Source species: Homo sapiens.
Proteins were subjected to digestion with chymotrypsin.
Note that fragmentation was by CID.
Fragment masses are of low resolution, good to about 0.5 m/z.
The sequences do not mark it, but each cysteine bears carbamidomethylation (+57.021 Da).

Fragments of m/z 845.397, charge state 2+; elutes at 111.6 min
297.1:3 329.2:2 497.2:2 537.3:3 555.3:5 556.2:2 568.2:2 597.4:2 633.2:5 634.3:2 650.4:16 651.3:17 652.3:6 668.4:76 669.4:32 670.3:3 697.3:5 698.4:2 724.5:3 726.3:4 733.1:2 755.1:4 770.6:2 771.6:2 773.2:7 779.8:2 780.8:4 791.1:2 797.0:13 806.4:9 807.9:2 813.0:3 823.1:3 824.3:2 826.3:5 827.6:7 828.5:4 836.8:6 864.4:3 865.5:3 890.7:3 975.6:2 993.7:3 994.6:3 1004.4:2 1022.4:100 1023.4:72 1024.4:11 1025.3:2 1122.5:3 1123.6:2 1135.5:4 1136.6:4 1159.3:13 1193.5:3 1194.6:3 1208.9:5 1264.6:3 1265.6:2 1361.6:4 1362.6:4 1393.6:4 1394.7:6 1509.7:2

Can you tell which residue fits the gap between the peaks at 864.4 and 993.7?
For a gap of 129.3, the match is glutamate (E), with residue mass 129.0.

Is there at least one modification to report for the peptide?
No modification to report.

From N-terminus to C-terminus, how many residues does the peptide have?
Length: 15 residues.

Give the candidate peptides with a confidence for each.
TINPELPVEEAAEDY
Estimated probability: 99%

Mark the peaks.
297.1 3 y2
329.2 2 b3
497.2 2 y4
537.3 3 b5-H2O
555.3 5 b5
556.2 2 b5 iso1
568.2 2 y5
597.4 2 ?
633.2 5 ?
634.3 2 ?
650.4 16 b6-H2O
651.3 17 b6-NH3
652.3 6 b6-NH3 iso1
668.4 76 b6
669.4 32 b6 iso1
670.3 3 ?
697.3 5 y6
698.4 2 y6 iso1
724.5 3 ?
726.3 4 ?
733.1 2 ?
755.1 4 ?
770.6 2 ?
771.6 2 ?
773.2 7 ?
779.8 2 ?
780.8 4 ?
791.1 2 ?
797.0 13 ?
806.4 9 ?
807.9 2 ?
813.0 3 ?
823.1 3 ?
824.3 2 ?
826.3 5 y7
827.6 7 ?
828.5 4 ?
836.8 6 ?
864.4 3 b8
865.5 3 ?
890.7 3 ?
975.6 2 b9-H2O
993.7 3 b9
994.6 3 b9 iso1
1004.4 2 y9-H2O
1022.4 100 y9
1023.4 72 y9 iso1
1024.4 11 ?
1025.3 2 ?
1122.5 3 b10
1123.6 2 b10 iso1
1135.5 4 y10
1136.6 4 ?
1159.3 13 ?
1193.5 3 b11
1194.6 3 ?
1208.9 5 ?
1264.6 3 ?
1265.6 2 ?
1361.6 4 y12
1362.6 4 y12 iso1
1393.6 4 b13
1394.7 6 ?
1509.7 2 ?